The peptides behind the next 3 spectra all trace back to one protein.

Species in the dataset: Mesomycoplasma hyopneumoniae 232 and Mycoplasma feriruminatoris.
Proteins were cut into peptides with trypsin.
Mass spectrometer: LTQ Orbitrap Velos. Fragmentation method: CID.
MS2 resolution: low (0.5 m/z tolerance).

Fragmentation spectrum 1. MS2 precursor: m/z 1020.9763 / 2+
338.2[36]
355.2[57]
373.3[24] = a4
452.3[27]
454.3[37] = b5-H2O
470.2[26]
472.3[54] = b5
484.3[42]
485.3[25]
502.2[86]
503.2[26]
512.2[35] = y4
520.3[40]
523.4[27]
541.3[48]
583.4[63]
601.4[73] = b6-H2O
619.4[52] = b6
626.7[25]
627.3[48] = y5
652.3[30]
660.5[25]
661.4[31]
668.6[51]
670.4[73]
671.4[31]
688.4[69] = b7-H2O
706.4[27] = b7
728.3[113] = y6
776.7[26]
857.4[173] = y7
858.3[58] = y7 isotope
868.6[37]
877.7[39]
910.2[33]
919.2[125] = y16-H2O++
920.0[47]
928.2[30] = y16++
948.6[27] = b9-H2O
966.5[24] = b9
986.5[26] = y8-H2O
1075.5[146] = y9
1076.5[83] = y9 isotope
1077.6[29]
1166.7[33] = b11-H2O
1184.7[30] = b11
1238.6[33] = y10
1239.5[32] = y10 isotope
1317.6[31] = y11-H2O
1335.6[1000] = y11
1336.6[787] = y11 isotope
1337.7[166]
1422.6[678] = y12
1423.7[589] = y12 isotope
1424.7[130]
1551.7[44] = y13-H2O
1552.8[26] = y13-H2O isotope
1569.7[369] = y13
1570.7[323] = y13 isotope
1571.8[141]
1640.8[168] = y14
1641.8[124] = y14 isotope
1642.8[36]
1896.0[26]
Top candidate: VSTLAFSPYAFETDSDYK (0.99)

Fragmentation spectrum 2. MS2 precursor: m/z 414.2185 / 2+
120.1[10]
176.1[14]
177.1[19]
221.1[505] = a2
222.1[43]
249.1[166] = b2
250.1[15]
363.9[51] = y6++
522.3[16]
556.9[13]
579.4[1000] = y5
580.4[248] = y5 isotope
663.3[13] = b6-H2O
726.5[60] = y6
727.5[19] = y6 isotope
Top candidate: TFGDFLK (0.98)

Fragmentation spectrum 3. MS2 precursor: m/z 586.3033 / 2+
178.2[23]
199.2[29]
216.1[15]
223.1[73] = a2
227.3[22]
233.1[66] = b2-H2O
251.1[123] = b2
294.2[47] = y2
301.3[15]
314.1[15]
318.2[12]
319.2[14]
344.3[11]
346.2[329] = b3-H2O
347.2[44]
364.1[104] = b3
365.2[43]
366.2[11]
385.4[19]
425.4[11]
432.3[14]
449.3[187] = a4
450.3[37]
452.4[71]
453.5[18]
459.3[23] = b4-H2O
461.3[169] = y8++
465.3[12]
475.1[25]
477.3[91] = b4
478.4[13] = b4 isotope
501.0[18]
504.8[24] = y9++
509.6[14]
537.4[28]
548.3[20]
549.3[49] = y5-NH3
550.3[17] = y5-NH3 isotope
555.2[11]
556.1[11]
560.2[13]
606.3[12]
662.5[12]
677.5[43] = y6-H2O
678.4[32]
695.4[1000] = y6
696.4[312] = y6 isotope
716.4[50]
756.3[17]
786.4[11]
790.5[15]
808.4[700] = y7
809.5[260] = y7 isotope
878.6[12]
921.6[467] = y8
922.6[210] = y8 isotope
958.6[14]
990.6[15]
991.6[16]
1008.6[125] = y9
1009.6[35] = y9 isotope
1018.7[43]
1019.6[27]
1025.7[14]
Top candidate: YSLIENSAFK (0.99)

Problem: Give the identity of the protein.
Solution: Protein p97 cilium adhesin (P97, Q601L9, Mesomycoplasma hyopneumoniae).

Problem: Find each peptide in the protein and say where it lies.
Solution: VSTLAFSPYAFETDSDYK (50-67), YSLIENSAFK (720-729), TFGDFLK (745-751).

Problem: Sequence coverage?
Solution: Covered: 35 of 1108 residues = 3%.